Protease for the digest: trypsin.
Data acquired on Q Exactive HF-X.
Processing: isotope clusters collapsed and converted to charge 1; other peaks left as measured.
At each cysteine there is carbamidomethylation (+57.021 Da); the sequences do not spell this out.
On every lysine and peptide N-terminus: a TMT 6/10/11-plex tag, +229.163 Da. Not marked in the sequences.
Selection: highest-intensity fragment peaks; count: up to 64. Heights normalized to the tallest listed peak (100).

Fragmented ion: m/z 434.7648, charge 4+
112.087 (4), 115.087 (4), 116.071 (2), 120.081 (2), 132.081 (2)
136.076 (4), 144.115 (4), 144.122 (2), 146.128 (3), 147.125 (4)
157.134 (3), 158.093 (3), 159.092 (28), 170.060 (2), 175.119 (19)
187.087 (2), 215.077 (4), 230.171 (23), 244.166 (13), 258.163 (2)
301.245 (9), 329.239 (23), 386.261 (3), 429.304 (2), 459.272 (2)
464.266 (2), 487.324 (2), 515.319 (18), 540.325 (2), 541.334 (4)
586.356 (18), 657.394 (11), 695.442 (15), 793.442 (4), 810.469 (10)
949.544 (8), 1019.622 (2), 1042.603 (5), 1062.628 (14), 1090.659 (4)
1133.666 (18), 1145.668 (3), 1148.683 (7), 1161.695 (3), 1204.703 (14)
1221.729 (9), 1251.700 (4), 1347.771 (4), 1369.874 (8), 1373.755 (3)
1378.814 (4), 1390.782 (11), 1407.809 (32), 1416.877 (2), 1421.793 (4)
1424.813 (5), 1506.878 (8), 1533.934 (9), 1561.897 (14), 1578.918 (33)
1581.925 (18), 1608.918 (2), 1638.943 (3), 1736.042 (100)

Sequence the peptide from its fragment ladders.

Precursor m/z 434.7648 at 4+ works out to 1735.030 Da neutral mass.

We read the y series from the C-terminus, starting from water plus a proton (19.018):
y1 175.119: +156.101 = R
y3 695.442: +520.323 = a gap, perhaps K(+229.16) + Y
y4 810.469: +115.027 = D
y? 1221.729: +411.260 = a gap, left open
y? 1407.809: +186.080 = W
Last y -> MH+ (whole peptide): 328.23 = V with the terminal +229.16

The b ladder begins at 1.007 (a proton) and is read from the N-terminus:
b1 329.239: +328.232 = V with the terminal +229.16
b2 515.319: +186.080 = W
b3 586.356: +71.037 = A
b4 657.394: +71.038 = A

b 657.394 plus y 810.469 differs from the neutral mass plus two protons by 269.18 = a gap, perhaps L/I + R

From these steps alone: VWAA[gap 269.18]D[gap 520.323]R.

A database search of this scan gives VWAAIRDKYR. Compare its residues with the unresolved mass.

269.18 = IR (calculated 269.185)
520.323 = K(+229.16)Y (calculated 520.321)
Calculated mass 1735.030 Da; observed 1735.030 Da.

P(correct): 99%
Labelled peaks:
112.087 → R-NH3 immonium
136.076 → Y immonium
158.093 → y1-NH3
159.092 → W immonium
175.119 → y1
230.171 → cleaved tag
301.245 → a1
329.239 → b1
487.324 → a2
515.319 → b2
586.356 → b3
657.394 → b4
695.442 → y3
793.442 → y4-NH3
810.469 → y4
949.544 → y5-NH3
1062.628 → y6-NH3
1133.666 → y7-NH3
1204.703 → y8-NH3
1221.729 → y8
1390.782 → y9-NH3
1407.809 → y9
1736.042 → p